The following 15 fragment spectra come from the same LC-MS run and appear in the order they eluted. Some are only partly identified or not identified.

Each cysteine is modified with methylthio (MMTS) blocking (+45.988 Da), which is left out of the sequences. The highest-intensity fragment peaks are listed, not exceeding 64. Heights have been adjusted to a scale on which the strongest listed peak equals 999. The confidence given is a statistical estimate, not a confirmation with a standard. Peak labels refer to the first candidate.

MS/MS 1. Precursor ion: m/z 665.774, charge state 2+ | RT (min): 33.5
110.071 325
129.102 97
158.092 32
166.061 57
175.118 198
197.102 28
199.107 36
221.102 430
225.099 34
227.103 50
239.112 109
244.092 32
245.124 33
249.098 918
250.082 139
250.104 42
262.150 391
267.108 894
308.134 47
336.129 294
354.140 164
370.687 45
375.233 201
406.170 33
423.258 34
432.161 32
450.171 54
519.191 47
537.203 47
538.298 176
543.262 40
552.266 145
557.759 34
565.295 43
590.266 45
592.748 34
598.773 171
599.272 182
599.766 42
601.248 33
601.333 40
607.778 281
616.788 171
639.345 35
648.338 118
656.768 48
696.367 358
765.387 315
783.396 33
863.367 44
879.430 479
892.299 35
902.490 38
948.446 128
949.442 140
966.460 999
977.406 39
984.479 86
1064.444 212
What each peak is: 110.071 = H immonium; 158.092 = y(1)-NH3; 175.118 = y(1); 197.102 = internal HS-CO; 225.099 = internal HS; 239.112 = a(2); 245.124 = y(2)-NH3; 249.098 = b(2)-H2O; 262.150 = y(2); 267.108 = b(2); 336.129 = b(3)-H2O; 354.140 = b(3); 375.233 = y(3); 450.171 = b(4)-H2O; 537.203 = b(5)-H3PO4; 538.298 = y(4); 552.266 = y(10)-H3PO4++; 601.248 = y(10)++; 616.788 = prec-H3PO4++; 639.345 = y(5); 656.768 = prec-H2O++; 696.367 = y(6); 765.387 = y(7)-H3PO4; 863.367 = y(7); 879.430 = y(8)-H3PO4; 966.460 = y(9)-H3PO4; 977.406 = y(8); 1064.444 = y(9)
Candidates, best first:
* EHSNS(ph)GTYISR [high, 99%]
Order not fixed by the main ion series: none

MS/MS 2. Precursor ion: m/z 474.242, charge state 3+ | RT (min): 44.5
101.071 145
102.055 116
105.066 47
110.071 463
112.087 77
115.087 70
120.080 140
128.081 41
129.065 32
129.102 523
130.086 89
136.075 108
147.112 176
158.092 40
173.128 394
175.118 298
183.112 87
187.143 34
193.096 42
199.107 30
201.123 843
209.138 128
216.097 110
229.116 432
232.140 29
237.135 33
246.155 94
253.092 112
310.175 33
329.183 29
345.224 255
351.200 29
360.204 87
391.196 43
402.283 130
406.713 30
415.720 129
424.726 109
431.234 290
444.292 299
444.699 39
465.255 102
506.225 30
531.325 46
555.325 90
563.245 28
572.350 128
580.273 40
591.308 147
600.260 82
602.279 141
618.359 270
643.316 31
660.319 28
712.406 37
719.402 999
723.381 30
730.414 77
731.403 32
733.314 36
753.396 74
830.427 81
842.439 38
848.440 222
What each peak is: 101.071 = Q immonium; 112.087 = R-NH3 immonium; 120.080 = F immonium; 158.092 = y(1)-NH3; 175.118 = y(1); 246.155 = y(2); 345.224 = y(3); 391.196 = b(3); 444.292 = y(4); 506.225 = b(4); 555.325 = y(5)-NH3; 563.245 = b(5); 572.350 = y(5); 712.406 = y(7)-H2O; 730.414 = y(7)
Candidates, best first:
* KFDN(deam)GQGTQVVAR [high, 98%]
Order not fixed by the main ion series: K1-D3, G7-T8

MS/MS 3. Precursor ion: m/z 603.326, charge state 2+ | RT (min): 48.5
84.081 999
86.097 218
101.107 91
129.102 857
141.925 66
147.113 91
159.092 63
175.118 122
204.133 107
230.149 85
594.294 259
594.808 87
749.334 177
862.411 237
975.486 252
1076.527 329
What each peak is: 84.081 = K-NH3 immonium; 86.097 = L/I immonium; 101.107 = a(1); 129.102 = y(1)-H2O; 147.113 = y(1); 204.133 = y(2); 230.149 = b(2); 749.334 = y(7); 862.411 = y(8); 975.486 = y(9); 1076.527 = y(10)
Candidates, best first:
* KTLIEDEATGK via the M+1 peak [high, 99%]
Order not fixed by the main ion series: E5-T9

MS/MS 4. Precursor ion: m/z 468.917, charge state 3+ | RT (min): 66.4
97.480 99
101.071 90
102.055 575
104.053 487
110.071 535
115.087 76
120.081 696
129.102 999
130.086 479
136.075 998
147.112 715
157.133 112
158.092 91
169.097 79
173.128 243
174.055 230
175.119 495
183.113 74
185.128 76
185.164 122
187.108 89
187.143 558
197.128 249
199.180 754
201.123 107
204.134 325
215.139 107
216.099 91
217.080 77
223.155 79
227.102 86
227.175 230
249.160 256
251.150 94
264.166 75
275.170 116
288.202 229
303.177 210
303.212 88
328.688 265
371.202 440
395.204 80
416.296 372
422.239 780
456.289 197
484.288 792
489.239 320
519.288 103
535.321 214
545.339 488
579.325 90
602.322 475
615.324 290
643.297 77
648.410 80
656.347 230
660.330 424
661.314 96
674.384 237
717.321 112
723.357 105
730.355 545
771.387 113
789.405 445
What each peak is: 102.055 = E immonium; 104.053 = M immonium; 120.081 = b(2)-NH3++; 129.102 = y(1)-H2O; 130.086 = y(1)-NH3; 147.112 = y(1); 264.166 = y(4)-H2O++; 303.212 = y(2); 328.688 = y(5)-H2O++; 371.202 = b(3); 395.204 = y(6)++; 416.296 = y(3); 456.289 = a(4); 484.288 = b(4); 545.339 = y(4); 615.324 = b(5); 674.384 = y(5); 730.355 = b(6); 771.387 = y(6)-H2O; 789.405 = y(6)
Candidates, best first:
* VRDLMDEELRK via the M+1 peak [high, 99%]
Order not fixed by the main ion series: V1-D3

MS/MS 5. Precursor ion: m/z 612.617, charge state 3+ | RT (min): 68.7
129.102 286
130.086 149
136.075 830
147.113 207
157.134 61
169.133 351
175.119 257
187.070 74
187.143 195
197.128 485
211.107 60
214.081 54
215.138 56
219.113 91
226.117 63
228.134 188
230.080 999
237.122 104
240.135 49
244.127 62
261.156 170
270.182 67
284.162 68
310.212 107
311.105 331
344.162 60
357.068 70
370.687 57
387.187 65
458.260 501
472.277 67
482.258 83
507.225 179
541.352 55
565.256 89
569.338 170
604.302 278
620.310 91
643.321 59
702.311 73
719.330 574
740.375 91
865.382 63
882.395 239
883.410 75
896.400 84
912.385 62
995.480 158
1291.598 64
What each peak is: 129.102 = y(1)-H2O; 130.086 = y(1)-NH3; 136.075 = Y immonium; 147.113 = y(1); 237.122 = y(4)-NH3++; 244.127 = y(2)-NH3; 261.156 = y(2); 310.212 = internal PVI; 311.105 = b(2); 344.162 = b(3)-CH4SO; 507.225 = b(4); 604.302 = y(5); 620.310 = b(5); 702.311 = y(6)-NH3; 719.330 = y(6); 882.395 = y(7)
Candidates, best first:
* YM(ox)PVISGSTYDNTQNK via the M+2 peak [high, 99%]
Order not fixed by the main ion series: Y1-M2, P3-V4, S6-T9, N12-Q14

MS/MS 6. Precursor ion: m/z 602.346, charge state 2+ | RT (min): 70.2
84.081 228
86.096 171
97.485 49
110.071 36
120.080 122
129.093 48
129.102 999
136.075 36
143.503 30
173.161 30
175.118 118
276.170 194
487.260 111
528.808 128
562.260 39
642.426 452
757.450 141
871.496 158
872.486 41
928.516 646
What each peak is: 84.081 = K-NH3 immonium; 86.096 = L/I immonium; 120.080 = F immonium; 175.118 = y(1); 276.170 = b(2); 528.808 = y(10)++; 562.260 = b(5); 642.426 = y(6); 757.450 = y(7); 871.496 = y(8); 928.516 = y(9)
Candidates, best first:
* FKGNN(deam)GVVVLR [high, 99%]
Order not fixed by the main ion series: G6-L10

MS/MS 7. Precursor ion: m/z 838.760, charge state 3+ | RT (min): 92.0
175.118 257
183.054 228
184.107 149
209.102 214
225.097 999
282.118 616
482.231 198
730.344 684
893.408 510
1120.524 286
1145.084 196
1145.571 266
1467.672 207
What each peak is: 175.118 = y(1); 225.097 = b(2); 282.118 = b(3); 482.231 = b(5); 730.344 = y(7); 893.408 = y(8); 1120.524 = y(10); 1145.084 = y(21)++
Candidates, best first:
* SHGLSPNLLHSHIQVYPEGSGQR via the M+1 peak [fairly high, 90%]
Order not fixed by the main ion series: S1-H2, L4-S5, P6-I13, Q14-V15, P17-Q22

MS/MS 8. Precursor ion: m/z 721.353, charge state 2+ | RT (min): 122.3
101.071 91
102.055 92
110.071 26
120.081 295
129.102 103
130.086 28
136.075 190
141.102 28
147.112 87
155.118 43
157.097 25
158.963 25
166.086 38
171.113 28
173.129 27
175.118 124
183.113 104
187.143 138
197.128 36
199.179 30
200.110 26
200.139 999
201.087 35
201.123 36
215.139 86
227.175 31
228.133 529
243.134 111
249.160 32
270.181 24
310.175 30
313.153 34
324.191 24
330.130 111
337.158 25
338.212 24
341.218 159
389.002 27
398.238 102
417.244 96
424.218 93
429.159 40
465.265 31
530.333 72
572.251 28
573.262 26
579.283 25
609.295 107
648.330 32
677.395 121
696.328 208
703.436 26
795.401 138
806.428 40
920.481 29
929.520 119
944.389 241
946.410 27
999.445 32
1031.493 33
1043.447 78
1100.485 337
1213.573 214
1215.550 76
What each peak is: 101.071 = Q immonium; 129.102 = y(1)-H2O; 130.086 = y(1)-NH3; 136.075 = Y immonium; 147.112 = y(1); 157.097 = internal GV; 171.113 = internal LG; 199.179 = internal IL-CO; 200.139 = a(2); 227.175 = internal IL; 228.133 = b(2); 270.181 = internal LGV; 310.175 = y(2); 324.191 = b(3)-NH3; 341.218 = b(3); 398.238 = b(4); 424.218 = y(3); 609.295 = y(5); 696.328 = y(6); 795.401 = y(7); 944.389 = y(8); 1100.485 = y(10); 1213.573 = y(11)
Candidates, best first:
* NILGVCVSGQNYK via the M+1 peak [high, 99%]
Order not fixed by the main ion series: N1-I2, G9-Q10

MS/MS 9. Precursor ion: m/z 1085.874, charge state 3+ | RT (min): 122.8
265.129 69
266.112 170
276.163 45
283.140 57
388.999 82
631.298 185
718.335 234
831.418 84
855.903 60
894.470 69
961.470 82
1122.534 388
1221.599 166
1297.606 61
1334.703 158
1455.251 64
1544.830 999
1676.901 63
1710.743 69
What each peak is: 265.129 = b(3)-H2O; 266.112 = b(3)-NH3; 276.163 = y(2); 283.140 = b(3); 631.298 = y(5); 718.335 = y(6); 831.418 = y(7); 855.903 = b(16)++; 1122.534 = y(9); 1221.599 = y(10); 1334.703 = y(11); 1544.830 = y(13)
Candidates, best first:
* NPAPMHGHVILGSDHM(ox)PILVYQISPEETR via the M+1 peak [low, 50%]
* NPAPM(ox)HGHVILGSDHMPILVYQISPEETR via the M+1 peak [low, 40%]
Positional isomers that this scan does not fully resolve.

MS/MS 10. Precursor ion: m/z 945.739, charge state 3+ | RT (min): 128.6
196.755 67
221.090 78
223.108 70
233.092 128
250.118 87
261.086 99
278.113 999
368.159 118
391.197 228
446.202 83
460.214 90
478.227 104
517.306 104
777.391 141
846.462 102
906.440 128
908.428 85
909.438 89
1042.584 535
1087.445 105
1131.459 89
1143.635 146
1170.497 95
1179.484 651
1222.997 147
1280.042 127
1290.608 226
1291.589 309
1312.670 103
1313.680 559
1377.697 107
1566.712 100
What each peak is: 250.118 = a(2); 261.086 = b(2)-NH3; 278.113 = b(2); 391.197 = b(3); 460.214 = b(4)-H2O; 478.227 = b(4); 517.306 = y(4); 777.391 = y(6); 906.440 = y(7); 1087.445 = y(18)++; 1170.497 = y(20)-H2O++; 1179.484 = y(20)++; 1222.997 = y(21)++; 1290.608 = y(11); 1566.712 = y(13)
Candidates, best first:
* YNLSPSPEDEDFEGPTEEEMQTLR, carrying a sodium ion in place of a proton (+21.982 Da) at an undetermined site [low, 40%]

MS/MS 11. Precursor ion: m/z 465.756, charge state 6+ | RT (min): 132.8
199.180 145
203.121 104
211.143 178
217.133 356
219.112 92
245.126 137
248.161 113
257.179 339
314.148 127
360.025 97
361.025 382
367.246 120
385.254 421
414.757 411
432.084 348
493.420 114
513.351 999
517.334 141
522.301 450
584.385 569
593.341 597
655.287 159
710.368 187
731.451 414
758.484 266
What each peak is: 211.143 = b(2); 217.133 = internal PF-CO; 219.112 = internal FA; 245.126 = internal PF; 257.179 = y(4)++; 367.246 = internal PLR; 414.757 = y(7)++; 513.351 = y(4); 584.385 = y(5); 731.451 = y(6)
Candidates, best first:
* IPIGYWHVEDGKHLDSLPFAPLRK via the M+1 peak [low, 60%]

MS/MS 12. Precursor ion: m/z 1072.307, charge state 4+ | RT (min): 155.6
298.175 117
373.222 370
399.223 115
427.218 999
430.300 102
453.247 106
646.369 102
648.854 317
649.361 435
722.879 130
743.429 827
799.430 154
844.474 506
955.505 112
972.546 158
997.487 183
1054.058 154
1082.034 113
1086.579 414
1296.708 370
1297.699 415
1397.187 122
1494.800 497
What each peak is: 298.175 = internal PSI; 373.222 = internal PFK; 399.223 = internal DLIG; 427.218 = internal PSIE; 430.300 = y(4); 453.247 = internal PLNQ; 646.369 = y(6); 648.854 = y(12)++; 649.361 = y(12)++ M+1; 743.429 = y(7); 844.474 = y(8); 955.505 = y(9)-NH3; 972.546 = y(9); 1054.058 = y(19)++; 1086.579 = y(10); 1296.708 = y(12); 1494.800 = y(14)
Candidates, best first:
* SVPSIEPFKPLSSFNSFGQEIQNKEPTPLNQTPTDLIGK via the M+1 peak [low, 55%]

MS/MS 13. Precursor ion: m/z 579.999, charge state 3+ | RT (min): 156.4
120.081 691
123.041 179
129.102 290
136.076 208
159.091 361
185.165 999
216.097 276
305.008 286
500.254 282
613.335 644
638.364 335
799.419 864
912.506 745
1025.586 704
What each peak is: 159.091 = W immonium; 185.165 = a(2); 216.097 = internal NT; 500.254 = y(4); 613.335 = b(6); 799.419 = y(6); 912.506 = y(7); 1025.586 = y(8)
Candidates, best first:
* VLNTNAVLLWITHSR via the M+1 peak [fairly high, 90%]
Order not fixed by the main ion series: V1-A6, W10-I11, T12-R15

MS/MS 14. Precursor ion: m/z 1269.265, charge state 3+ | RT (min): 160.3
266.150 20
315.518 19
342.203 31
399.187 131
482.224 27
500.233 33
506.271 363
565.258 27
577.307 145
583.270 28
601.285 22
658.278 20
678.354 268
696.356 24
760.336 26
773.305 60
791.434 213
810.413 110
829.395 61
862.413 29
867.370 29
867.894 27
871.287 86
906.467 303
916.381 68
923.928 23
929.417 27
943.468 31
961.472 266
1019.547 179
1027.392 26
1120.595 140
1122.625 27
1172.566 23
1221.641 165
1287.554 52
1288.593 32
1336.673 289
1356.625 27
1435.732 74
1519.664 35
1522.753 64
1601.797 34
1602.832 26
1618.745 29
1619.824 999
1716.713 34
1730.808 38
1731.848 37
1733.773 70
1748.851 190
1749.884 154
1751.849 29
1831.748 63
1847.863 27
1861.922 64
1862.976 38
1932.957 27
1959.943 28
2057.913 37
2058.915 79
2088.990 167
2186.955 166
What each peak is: 342.203 = internal DLL; 399.187 = internal PSVD; 500.233 = internal PSVDT; 506.271 = y(4); 577.307 = y(5); 601.285 = internal PSVDTT; 678.354 = y(6); 760.336 = b(13)-H3PO4++; 791.434 = y(7); 810.413 = y(15)++; 906.467 = y(8); 916.381 = b(15)++; 923.928 = b(16)-H3PO4++; 943.468 = b(8)-H2O; 961.472 = b(8); 1019.547 = y(9); 1120.595 = y(10); 1172.566 = b(10); 1221.641 = y(11); 1336.673 = y(12); 1356.625 = b(12)-H3PO4; 1435.732 = y(13); 1519.664 = b(13)-H3PO4; 1522.753 = y(14); 1601.797 = y(15)-H2O; 1618.745 = b(14)-H3PO4; 1619.824 = y(15); 1716.713 = b(14); 1731.848 = y(16)-NH3; 1733.773 = b(15)-H3PO4; 1748.851 = y(16); 1831.748 = b(15); 1861.922 = y(17); 1959.943 = b(17)-H3PO4; 2057.913 = b(17); 2058.915 = b(17) M+1; 2088.990 = b(18)-H3PO4; 2186.955 = b(18)
Candidates, best first:
* VNEDSFLRPNDS(ph)YVDLLEPSVDTTIDITAPYAR [fairly high, 95%]
Order not fixed by the main ion series: V1-R8, P9-N10, D11-V14, P30-R33

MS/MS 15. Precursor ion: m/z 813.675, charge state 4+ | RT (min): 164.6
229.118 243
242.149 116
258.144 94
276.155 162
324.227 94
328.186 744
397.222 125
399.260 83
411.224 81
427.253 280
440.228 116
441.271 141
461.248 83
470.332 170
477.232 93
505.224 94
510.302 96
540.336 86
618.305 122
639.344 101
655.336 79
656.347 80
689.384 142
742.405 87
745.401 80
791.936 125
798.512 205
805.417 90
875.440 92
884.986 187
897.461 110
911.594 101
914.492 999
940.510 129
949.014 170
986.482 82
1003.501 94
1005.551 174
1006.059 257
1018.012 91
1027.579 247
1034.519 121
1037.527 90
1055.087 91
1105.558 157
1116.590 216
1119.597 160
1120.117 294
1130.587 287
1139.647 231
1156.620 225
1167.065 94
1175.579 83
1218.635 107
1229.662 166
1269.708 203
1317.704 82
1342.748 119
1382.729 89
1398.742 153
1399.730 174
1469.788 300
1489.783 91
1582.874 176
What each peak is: 258.144 = y(2)-NH3; 440.228 = y(7)-H2O++; 461.248 = y(3); 655.336 = y(5); 689.384 = b(6); 745.401 = y(13)++; 897.461 = y(7); 1018.012 = y(18)++; 1034.519 = y(8); 1105.558 = y(9); 1167.065 = y(21)-NH3++; 1175.579 = y(21)++; 1218.635 = y(10); 1317.704 = y(11); 1489.783 = y(13)
Candidates, best first:
* IVLFDTLVNSNSTDEITAVLAHEIGHWQK via the M+1 peak [fairly high, 90%]
Order not fixed by the main ion series: I1-T6, L7-V8, N9-N11, S12-I16, T17-A18, E23-I24, G25-H26, W27-K29

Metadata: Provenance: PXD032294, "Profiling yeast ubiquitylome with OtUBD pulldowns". Organism of origin: Saccharomyces cerevisiae. Recorded for this sample: material: whole cell lysate, affinity pulldown eluate; medium: YPD; time: mid-exponential phase. Proteolysis was carried out with trypsin. Spectra were acquired on Q Exactive.